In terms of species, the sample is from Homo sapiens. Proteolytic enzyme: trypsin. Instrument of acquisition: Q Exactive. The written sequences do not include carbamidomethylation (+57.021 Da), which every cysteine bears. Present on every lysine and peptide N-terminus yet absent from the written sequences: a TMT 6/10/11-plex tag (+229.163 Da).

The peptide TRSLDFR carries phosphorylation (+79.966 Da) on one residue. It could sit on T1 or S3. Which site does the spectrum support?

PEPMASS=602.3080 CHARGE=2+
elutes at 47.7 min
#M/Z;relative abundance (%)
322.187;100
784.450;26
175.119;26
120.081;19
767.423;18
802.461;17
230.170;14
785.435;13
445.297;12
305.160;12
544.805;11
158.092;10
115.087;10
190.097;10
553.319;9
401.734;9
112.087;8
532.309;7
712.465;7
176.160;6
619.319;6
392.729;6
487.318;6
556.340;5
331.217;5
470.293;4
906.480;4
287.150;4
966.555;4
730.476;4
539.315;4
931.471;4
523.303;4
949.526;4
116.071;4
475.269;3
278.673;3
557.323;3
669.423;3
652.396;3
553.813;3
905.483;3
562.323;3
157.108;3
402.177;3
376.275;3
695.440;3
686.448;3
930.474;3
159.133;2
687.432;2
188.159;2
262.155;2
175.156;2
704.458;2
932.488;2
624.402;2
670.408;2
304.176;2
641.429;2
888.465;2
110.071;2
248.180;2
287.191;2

The modification lies on S3, hence TRS(ph)LDFR. Compatible with b1 at 331.217 and b2 at 487.318: S3. Not compatible: T1.

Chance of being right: 99%
Labelled peaks:
ion	m/z
y1 +R	175.119
y2 +F	322.187
b1 +T	331.217
b2 +R	487.318
y1-H2O	157.108
y1-NH3	158.092
y2-H2O	304.176
y2-NH3	305.160
y5-H3PO4	619.319
b2-NH3	470.293
b3-H3PO4	556.340
b4-H3PO4	669.423
b5-H3PO4	784.450
b5-H3PO4++	392.729
prec-H3PO4++	553.319
Imm-R-NH3	112.087
Imm-F	120.081
tag ion	230.170